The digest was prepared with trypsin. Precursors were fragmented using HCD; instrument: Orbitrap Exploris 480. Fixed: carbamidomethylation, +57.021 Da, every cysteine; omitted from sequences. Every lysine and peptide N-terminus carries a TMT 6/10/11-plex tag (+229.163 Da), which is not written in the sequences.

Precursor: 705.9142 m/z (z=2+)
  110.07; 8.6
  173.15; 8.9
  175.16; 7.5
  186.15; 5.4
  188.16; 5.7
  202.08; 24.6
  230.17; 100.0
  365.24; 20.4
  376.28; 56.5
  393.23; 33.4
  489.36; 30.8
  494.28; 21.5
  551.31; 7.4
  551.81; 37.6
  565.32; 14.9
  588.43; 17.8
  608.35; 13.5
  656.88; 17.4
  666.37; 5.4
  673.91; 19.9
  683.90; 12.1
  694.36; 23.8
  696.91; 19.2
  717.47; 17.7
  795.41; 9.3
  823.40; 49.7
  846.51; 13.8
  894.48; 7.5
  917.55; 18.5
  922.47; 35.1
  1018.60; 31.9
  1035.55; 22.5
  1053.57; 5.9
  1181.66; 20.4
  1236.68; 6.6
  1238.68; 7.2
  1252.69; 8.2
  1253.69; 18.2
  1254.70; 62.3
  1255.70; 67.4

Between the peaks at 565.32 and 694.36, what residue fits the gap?
That is a gap of 129.04, so it matches glutamate (E) (residue mass 129.04).

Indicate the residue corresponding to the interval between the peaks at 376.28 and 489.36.
The residue mass of leucine or isoleucine (L/I) is 113.08, which matches the gap of 113.08.

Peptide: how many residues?
A total of 8 residues.

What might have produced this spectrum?
  YTAEEVLK (0.99)

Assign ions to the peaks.
mz,ion
230.17,whole tag
365.24,a1
376.28,y1
393.23,b1
489.36,y2
494.28,b2
565.32,b3
588.43,y3
666.37,a4
694.36,b4
696.91,precursor-H2O++
717.47,y4
795.41,a5
823.40,b5
846.51,y5
894.48,a6
917.55,y6
922.47,b6
1018.60,y7
1035.55,b7

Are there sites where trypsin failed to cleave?
No, none.

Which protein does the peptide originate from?
Isocitrate lyase (aceA, A0AAD0YW97, Chryseobacterium indologenes), residues 28 to 35.